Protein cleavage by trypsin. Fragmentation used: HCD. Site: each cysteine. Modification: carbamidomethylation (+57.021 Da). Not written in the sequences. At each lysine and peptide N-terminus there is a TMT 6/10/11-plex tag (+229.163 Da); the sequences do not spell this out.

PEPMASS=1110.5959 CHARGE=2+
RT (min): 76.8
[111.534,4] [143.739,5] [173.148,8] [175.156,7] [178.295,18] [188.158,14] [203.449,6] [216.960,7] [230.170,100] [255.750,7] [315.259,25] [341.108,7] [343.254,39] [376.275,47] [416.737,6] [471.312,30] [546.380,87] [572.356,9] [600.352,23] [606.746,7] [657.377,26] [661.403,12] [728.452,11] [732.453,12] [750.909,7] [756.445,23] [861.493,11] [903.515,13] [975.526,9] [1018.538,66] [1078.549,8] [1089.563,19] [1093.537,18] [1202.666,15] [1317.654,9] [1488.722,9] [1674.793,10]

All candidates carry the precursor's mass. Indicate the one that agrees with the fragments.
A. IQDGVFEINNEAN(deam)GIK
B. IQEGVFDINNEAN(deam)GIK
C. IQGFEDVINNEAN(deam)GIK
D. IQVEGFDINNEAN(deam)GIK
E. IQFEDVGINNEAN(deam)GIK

IQEGVFDINNEAN(deam)GIK, candidate B. Matches among the b and y ions: 12 for A, 16 for B, 12 for C, 14 for D and 12 for E.

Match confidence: high
Fragment matches: [(230.170, "cleaved tag"), (315.259, "a_1"), (343.254, "b_1"), (376.275, "y_1"), (471.312, "b_2"), (546.380, "y_3"), (572.356, "a_3"), (600.352, "b_3"), (657.377, "b_4"), (661.403, "y_4"), (728.452, "a_5"), (732.453, "y_5"), (756.445, "b_5"), (861.493, "y_6"), (903.515, "b_6"), (975.526, "y_7"), (1018.538, "b_7"), (1089.563, "y_8"), (1202.666, "y_9"), (1674.793, "b_13")]